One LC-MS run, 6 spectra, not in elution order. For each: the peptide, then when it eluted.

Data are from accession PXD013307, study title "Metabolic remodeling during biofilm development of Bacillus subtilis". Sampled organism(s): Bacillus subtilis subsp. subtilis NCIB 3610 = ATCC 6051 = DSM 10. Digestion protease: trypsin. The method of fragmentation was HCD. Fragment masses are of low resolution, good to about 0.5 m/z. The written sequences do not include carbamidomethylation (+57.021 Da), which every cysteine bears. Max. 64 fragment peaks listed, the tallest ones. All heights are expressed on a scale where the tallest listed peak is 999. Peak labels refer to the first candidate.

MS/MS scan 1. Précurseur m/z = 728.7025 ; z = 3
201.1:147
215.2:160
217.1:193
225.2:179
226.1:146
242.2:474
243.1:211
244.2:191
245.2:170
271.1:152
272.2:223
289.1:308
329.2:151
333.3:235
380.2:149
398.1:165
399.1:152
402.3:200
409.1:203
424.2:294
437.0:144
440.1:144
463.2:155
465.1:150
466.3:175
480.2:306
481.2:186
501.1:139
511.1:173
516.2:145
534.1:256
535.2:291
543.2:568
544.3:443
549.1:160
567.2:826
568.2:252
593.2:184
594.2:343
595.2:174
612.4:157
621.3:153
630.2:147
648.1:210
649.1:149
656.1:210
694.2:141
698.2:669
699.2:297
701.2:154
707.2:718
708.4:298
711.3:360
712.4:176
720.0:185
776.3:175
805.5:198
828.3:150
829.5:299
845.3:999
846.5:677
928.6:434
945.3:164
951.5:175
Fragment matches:
409.1,y3
480.2,y4
567.2,y5
698.2,y6
845.3,y7
928.6,y16 2+
465.1,b4
594.2,b5
707.2,b6
951.5,b8
463.2,y4-NH3
828.3,y7-NH3
776.3,a7
568.2,y5 isotope
595.2,b5 isotope
699.2,y6 isotope
708.4,b6 isotope
846.5,y7 isotope
Peptide call: TLIHELPFSSDVFMSAAYR
Confidence: 0.99
Runners-up: none found
Elution time: 55.4 minutes

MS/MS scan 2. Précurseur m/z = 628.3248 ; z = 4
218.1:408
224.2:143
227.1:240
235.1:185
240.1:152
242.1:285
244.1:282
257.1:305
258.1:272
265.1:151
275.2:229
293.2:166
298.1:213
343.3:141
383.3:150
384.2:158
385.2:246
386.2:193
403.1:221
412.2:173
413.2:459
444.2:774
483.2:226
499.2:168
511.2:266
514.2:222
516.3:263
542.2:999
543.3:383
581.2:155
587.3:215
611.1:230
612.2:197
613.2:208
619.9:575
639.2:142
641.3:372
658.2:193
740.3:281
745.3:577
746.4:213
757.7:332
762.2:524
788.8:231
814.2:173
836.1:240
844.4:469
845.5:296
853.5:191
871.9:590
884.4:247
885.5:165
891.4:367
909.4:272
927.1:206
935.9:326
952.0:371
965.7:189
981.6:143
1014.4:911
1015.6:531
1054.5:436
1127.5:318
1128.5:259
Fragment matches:
218.1,y2
444.2,y4
581.2,y5
757.7,y13 2+
814.2,y14 2+
871.9,y15 2+
935.9,y16 2+
413.2,b4
542.2,b5
641.3,b6
884.4,b8
909.4,b16 2+
965.7,b17 2+
836.1,b15-H2O 2+
257.1,a3
514.2,a5
385.2,b7 2+ or a4
788.8,b14 2+ or b21 3+
543.3,b5 isotope
885.5,b8 isotope
Peptide call: RAGQEVQDISDRYGLQIHPEAK
Confidence: 0.99
Runners-up: none found
Elution time: 32.6 minutes

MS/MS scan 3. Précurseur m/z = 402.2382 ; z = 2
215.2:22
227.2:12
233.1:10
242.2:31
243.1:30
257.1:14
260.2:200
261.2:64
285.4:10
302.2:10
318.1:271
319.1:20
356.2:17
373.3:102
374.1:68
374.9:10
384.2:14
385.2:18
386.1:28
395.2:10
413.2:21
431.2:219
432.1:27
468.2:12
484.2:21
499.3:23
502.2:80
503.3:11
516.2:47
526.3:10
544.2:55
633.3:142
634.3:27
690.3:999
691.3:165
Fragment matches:
260.2,y2
373.3,y3
502.2,y4
633.3,y5
690.3,y6
431.2,b4
544.2,b5
242.2,y2-H2O
484.2,y4-H2O
413.2,b4-H2O
516.2,a5
432.1,b4 isotope
503.3,y4 isotope
634.3,y5 isotope
691.3,y6 isotope
Peptide call: IGMEILK
Confidence: 0.99
Runners-up: none found
Elution time: 37.6 minutes

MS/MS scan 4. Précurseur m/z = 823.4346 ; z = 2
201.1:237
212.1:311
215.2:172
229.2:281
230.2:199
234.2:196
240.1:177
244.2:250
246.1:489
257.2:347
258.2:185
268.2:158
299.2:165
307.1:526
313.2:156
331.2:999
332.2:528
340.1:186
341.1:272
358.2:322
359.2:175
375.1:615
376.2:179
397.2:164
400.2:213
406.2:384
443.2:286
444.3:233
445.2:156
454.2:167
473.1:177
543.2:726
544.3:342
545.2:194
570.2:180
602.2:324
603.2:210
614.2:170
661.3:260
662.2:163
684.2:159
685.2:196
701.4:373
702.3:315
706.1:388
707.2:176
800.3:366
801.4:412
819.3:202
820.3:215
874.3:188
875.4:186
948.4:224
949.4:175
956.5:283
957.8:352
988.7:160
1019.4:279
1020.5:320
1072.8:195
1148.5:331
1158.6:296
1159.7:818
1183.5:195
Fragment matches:
602.2,y6
701.4,y7
800.3,y8
956.5,y10
1158.6,y12
246.1,b2
375.1,b3
358.2,b3-NH3
376.2,b3 isotope
Peptide call: MNEISDGVVVGSALVR
Confidence: 0.99
Runners-up: none found
Elution time: 44.5 minutes

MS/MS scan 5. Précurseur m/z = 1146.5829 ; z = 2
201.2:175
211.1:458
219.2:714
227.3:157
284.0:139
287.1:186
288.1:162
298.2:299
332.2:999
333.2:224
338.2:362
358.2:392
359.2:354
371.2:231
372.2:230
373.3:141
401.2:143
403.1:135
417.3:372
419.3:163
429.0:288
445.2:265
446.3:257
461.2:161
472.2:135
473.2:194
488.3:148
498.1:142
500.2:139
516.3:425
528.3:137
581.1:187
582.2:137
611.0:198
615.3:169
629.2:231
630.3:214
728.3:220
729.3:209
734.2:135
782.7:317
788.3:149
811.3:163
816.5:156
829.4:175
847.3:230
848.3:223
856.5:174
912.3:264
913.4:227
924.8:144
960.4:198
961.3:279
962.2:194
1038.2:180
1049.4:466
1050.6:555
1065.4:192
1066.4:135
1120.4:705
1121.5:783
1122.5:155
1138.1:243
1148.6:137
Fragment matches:
338.2,y2
811.3,y6
912.3,y7
1049.4,y8
1120.4,y9
219.2,b2
332.2,b3
445.2,b4
847.3,b8
960.4,b9
829.4,b8-H2O
417.3,a4
Peptide call: FALISADELIVAHTNETEYR
Confidence: 0.99
Runners-up: none found
Elution time: 51.3 minutes

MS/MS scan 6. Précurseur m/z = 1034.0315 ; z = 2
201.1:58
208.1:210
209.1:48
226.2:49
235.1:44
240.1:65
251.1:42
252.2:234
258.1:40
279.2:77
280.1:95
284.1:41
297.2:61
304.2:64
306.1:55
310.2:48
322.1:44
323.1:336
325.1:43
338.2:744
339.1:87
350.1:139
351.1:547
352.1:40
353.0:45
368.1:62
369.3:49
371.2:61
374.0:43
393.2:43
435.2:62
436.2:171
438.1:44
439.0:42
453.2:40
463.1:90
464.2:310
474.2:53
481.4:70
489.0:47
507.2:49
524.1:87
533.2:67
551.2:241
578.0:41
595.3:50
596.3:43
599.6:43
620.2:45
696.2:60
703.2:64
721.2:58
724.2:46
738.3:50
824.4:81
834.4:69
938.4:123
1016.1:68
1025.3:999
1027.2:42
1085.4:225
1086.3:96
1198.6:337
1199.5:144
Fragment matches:
338.2,y2
524.1,y4
595.3,y5
696.2,y6
824.4,y7
938.4,y8
1085.4,y9
1198.6,y10
226.2,b2
297.2,b3
368.1,b4
481.4,b5
435.2,y3-H2O
436.2,y3-NH3
507.2,y4-NH3
208.1,b2-H2O
279.2,b3-H2O
280.1,b3-NH3
350.1,b4-H2O
351.1,b4-NH3
463.1,b5-H2O
464.2,b5-NH3
551.2,b6-NH3
738.3,b8-H2O
1025.3,precursor-H2O 2+
352.1,b4-NH3 isotope
1086.3,y9 isotope
1199.5,y10 isotope
Peptide call: QPAAISSTILFNQTAADYR
Confidence: 0.99
Runners-up: none found
Elution time: 47.5 minutes